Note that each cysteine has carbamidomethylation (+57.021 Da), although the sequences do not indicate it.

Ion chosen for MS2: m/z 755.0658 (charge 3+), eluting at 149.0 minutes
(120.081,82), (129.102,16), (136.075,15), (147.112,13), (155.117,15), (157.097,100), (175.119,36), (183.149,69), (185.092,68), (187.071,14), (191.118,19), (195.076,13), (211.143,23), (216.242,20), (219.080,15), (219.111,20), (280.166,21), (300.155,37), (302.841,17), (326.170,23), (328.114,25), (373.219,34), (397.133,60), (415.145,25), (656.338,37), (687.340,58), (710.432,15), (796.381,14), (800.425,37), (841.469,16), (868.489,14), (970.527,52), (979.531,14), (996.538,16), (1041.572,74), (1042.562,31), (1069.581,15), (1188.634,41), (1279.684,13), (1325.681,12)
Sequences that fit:
1. SPIGELINNHFAGLIGQEPTR [90%]
Formula: C100H159N29O31 | Calculated monoisotopic mass: 2262.1757 Da | Cleavages seen: 8 of 20 | Organism: Proteus mirabilis | Observed mass: 2262.176 Da
Peak identities: y1+ = 175.119 | y3+ = 373.219 | y6+ = 687.340 | y7+ = 800.425 | y9+ = 970.527 | y10+ = 1041.572 | y11+ = 1188.634 | b2+ = 185.092 | b3-H2O+ = 280.166 | a2+ = 157.097 | internal PI-CO = 183.149 | internal GE = 187.071 | internal FA-CO = 191.118 | internal PI = 211.143 | internal FA = 219.111 | internal IGE = 300.155 | immonium F = 120.081

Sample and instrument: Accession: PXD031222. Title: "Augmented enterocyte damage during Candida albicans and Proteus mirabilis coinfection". The study covers Candida albicans and Proteus mirabilis HI4320. Proteins were digested with trypsin. The peptides were measured on Q Exactive HF.